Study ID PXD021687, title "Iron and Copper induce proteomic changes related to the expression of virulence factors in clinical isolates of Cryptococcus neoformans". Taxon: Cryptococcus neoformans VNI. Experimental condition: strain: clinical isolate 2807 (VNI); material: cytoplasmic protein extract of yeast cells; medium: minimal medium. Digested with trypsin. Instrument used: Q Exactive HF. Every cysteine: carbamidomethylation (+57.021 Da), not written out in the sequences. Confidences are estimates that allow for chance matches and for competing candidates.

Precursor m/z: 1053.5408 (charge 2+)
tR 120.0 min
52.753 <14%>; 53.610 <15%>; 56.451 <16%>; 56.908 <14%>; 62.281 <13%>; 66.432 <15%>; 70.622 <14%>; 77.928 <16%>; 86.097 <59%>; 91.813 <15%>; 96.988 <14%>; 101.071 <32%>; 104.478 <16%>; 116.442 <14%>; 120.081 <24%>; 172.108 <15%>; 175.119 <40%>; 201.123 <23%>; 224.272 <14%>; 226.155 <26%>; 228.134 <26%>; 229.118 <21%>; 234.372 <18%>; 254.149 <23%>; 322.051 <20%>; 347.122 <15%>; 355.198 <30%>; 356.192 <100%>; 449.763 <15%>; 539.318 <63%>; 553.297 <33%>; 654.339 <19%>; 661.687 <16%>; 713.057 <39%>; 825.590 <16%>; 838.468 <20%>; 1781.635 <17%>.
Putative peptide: DIAPGVTLAPSM(ox)SNMALFVR (uncertain, 50%); or DIAPGVTLAPSMSNM(ox)ALFVR (uncertain, 40%)
Protein match: Phosphoketolase (CNAG_06923, J9VR37)
Location: 401-420
Species: Cryptococcus neoformans
Annotated peaks, assuming the first:
86.10: imm(L/I)
120.08: imm(F)
175.12: y1
201.12: a2
229.12: b2
254.15: int PGV
355.20: int PGVT
539.32: int PGVTLA
553.30: b6
654.34: b7
838.47: b9